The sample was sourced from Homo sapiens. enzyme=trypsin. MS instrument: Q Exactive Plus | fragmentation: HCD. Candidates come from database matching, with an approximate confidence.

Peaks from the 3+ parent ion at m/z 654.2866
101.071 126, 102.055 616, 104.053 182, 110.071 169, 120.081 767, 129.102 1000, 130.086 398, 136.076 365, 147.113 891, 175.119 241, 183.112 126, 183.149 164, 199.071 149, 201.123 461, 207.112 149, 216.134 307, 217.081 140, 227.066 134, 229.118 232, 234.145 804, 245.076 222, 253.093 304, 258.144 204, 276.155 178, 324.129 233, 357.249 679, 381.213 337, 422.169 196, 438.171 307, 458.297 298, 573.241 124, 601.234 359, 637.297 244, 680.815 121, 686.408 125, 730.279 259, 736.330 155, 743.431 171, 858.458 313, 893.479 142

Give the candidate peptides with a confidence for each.
DHANYEEDEN[Deamidated]GDITPIK, probability 0.98

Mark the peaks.
129.102 -> y(1)-H2O | 147.113 -> y(1) | 357.249 -> y(3) | 102.055 -> Imm-E | 201.123 -> int DI-CO | 130.086 -> y(1)-NH3 | 136.076 -> Imm-Y | 601.234 -> b(5) | 858.458 -> y(8) | 438.171 -> b(4) | 253.093 -> b(2) | 458.297 -> y(4) | 730.279 -> b(6) | 324.129 -> b(3) | 229.118 -> int DI | 245.076 -> int ED | 743.431 -> y(7) | 110.071 -> Imm-H | 217.081 -> int ED-CO | 227.066 -> int ED-H2O | 686.408 -> y(6) | 573.241 -> a(5) | 680.815 -> y(12)²⁺

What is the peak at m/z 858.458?
You are looking at y(8) at m/z 858.458, which corresponds to the last 8 residues (NGDITPIK), charge 1+.